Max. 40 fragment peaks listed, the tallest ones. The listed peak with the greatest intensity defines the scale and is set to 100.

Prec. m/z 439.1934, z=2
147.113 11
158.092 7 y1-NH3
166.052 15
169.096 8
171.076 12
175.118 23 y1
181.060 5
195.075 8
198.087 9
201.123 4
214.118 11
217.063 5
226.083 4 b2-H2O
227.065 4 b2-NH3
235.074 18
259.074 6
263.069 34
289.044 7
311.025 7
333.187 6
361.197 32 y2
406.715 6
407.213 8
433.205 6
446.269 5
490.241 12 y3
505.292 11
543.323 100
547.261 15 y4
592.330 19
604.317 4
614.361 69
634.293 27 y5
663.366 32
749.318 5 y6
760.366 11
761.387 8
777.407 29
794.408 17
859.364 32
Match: QDSGEWR
Posterior probability: 99%
Modifications: none | Monoisotopic mass: 876.3726 Da | Intensity explained: 20% | Cleavages seen: 6 of 6 | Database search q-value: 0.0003 | From protein: Phosphopentomutase (PGM2, Q96G03)

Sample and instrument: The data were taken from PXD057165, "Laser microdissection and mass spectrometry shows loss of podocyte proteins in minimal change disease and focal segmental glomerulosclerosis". Organism of origin: Homo sapiens. The digestion used trypsin. Source instrument: Q Exactive.